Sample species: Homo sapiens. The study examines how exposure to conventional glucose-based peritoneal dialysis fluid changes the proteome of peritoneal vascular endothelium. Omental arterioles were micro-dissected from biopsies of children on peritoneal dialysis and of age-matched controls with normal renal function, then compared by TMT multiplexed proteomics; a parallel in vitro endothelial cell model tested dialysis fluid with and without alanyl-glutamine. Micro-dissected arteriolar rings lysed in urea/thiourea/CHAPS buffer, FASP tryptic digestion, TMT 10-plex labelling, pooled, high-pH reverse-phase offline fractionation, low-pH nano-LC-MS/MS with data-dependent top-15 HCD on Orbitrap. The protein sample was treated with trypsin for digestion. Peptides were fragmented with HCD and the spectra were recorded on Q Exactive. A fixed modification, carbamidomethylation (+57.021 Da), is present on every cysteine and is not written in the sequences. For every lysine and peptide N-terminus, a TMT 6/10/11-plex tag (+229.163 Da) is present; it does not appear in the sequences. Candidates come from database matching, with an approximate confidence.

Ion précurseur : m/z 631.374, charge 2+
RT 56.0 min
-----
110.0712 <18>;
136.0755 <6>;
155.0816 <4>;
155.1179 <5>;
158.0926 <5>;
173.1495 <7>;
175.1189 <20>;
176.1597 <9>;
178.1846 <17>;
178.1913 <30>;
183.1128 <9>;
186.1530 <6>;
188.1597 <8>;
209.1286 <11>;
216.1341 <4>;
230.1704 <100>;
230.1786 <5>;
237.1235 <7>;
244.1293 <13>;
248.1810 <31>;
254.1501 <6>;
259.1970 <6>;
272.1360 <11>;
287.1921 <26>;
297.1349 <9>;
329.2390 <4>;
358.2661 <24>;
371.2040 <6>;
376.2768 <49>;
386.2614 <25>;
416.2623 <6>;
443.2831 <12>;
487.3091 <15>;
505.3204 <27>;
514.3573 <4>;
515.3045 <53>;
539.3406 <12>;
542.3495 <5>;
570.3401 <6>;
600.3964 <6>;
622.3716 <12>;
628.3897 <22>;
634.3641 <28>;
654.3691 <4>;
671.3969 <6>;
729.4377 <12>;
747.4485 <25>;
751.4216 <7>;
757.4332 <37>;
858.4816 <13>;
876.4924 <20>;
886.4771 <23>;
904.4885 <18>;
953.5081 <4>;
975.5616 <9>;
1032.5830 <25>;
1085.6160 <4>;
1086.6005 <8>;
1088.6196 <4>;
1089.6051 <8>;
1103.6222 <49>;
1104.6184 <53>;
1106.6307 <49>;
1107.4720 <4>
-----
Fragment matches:
376.28 → y1 +K
505.32 → y2 +E
634.36 → y3 +E
747.45 → y4 +I
876.49 → y5 +E
975.56 → y6 +V
287.19 → b1 +G
386.26 → b2 +V
515.30 → b3 +E
628.39 → b4 +I
757.43 → b5 +E
886.48 → b6 +E
729.44 → y4-H2O
858.48 → y5-H2O
259.20 → a1
358.27 → a2
487.31 → a3
600.40 → a4
622.37 → parent-H2O^2
230.17 → cleaved tag
Peptide call: GVEIEEK
How sure: strong, 85%
Other possibilities: GVELEEK (very weak, 15%)
Modified residues: only the fixed ones
Molecular formula: C50[13C]8H98N10[15N]2O18
Calculated monoisotopic mass: 1260.7331 Da
Cleavages seen: 6 of 6
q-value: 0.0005
Measured neutral mass: 1260.733 Da
Order not shown by the fragments: none